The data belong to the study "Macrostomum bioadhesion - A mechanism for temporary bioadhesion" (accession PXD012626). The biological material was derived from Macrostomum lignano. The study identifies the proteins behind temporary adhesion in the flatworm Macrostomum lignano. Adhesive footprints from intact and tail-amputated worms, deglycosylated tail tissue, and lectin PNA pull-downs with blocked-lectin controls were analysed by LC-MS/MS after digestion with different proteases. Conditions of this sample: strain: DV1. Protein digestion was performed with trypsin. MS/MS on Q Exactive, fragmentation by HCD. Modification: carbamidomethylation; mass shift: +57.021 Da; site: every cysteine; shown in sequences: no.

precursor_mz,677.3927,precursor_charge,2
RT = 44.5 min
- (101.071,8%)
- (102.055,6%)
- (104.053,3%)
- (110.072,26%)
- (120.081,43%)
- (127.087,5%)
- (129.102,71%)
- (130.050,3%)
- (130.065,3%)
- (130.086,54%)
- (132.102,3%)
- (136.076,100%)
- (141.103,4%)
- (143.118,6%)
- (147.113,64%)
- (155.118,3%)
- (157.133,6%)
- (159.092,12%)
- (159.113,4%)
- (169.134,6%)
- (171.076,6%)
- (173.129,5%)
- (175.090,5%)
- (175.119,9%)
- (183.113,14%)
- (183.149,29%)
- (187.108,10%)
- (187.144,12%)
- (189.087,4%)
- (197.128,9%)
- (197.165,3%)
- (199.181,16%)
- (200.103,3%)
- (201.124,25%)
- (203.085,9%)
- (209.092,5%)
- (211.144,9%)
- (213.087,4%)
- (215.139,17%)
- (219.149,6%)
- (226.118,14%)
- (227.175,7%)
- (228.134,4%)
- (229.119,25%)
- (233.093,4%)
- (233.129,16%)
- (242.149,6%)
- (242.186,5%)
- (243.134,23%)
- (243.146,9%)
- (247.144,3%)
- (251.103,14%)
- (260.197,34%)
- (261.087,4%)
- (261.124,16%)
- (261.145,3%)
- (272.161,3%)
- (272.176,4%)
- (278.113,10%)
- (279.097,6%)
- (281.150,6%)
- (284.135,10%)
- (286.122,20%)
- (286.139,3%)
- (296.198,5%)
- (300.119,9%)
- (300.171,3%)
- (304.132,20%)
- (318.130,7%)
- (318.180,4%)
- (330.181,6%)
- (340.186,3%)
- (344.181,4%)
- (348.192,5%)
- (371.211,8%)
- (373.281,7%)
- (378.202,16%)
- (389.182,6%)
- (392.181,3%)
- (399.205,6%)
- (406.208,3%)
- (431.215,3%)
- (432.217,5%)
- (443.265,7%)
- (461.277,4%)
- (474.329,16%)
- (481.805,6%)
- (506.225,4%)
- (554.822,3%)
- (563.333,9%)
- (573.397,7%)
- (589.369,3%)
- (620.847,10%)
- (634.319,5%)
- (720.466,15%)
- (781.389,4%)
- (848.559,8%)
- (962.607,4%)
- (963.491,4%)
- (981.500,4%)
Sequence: LDYNKFVTLIK, probability 0.99
Modifications: none
Calculated mass: 1352.7704 Da
Intensity explained: 59%
Bonds covered: 10 of 10
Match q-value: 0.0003
Neutral mass: 1352.771 Da
Residues the ladder does not order: none
Peak assignments:
- y1, 147.113
- y2, 260.197
- y3, 373.281
- y4, 474.329
- y5, 573.397
- y6, 720.466
- y7, 848.559
- y8, 962.607
- y8(2+), 481.805
- y9(2+), 563.333
- y10(2+), 620.847
- b2, 229.119
- b3, 392.181
- b4, 506.225
- b5, 634.319
- b6, 781.389
- b8, 981.500
- y1-H2O, 129.102
- y1-NH3, 130.086
- y2-H2O, 242.186
- y9-NH3(2+), 554.822
- b7-NH3(2+), 432.217
- b8-H2O, 963.491
- a2, 201.124
- internal TL-CO, 187.144
- internal TL-H2O, 197.128
- internal LI-CO, 199.181
- internal TL, 215.139
- internal FV-CO, 219.149
- internal LI, 227.175
- internal NK, 243.146
- internal FV, 247.144
- internal DY-CO, 251.103
- internal YN, 278.113
- internal DY, 279.097
- internal FVT-H2O, 330.181
- internal FVT, 348.192
- internal YNK, 406.208
- internal FVTL, 461.277
- F immonium, 120.081
- Y immonium, 136.076